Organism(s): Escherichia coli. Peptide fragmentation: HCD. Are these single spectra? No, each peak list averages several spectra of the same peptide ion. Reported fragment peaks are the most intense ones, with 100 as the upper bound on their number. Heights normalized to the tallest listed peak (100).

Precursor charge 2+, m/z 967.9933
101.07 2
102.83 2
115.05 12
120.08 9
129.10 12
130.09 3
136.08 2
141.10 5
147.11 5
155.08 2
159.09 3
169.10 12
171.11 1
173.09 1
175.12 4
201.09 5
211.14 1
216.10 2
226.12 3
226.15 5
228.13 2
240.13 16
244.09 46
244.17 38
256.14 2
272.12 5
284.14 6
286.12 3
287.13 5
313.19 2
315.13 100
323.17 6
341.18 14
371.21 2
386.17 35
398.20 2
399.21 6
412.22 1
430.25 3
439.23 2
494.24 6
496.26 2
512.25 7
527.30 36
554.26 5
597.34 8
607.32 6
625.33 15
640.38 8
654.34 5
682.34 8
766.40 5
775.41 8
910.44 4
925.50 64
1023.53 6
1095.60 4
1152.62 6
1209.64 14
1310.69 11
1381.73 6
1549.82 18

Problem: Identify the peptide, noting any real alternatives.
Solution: (carb)-AEAAPAATGGGIPGMLPWPK (0.99)

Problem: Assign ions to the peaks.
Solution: 147.11 [y1]; 244.17 [y2]; 430.25 [y3]; 527.30 [y4]; 640.38 [y5]; 925.50 [y8]; 1095.60 [y10]; 1152.62 [y11]; 1209.64 [y12]; 1310.69 [y13]; 1381.73 [y14]; 1549.82 [y16]; 775.41 [y16++]; 115.05 [b1]; 244.09 [b2]; 315.13 [b3]; 386.17 [b4]; 554.26 [b6]; 129.10 [y1-H2O]; 130.09 [y1-NH3]; 226.15 [y2-H2O]; 766.40 [y16-H2O++]; 216.10 [a2]; 287.13 [a3]; 141.10 [AP-CO internal]; 155.08 [PG internal]; 169.10 [AP internal]; 171.11 [GI internal]; 173.09 [AT internal]; 201.09 [EA internal]; 211.14 [IP internal]; 228.13 [GGI internal]; 240.13 [AAP internal]; 256.14 [PW-CO internal]; 272.12 [EAA internal]; 284.14 [PW internal]; 286.12 [PGM internal]; 341.18 [PAAT internal]; 398.20 [PAATG internal]; 399.21 [IPGM internal]; 496.26 [PGMLP internal]; 682.34 [PGMLPW internal]; 159.09 [imm. W]

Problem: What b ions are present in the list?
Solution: b1, b2, b3, b4 and b6.

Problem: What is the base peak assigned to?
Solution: The signal at m/z 315.13 corresponds to b3, namely the first 3 residues (AEA), charge 1+.

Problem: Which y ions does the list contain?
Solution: y1, y2, y3, y4, y5, y8, y10, y11, y12, y13, y14 and y16.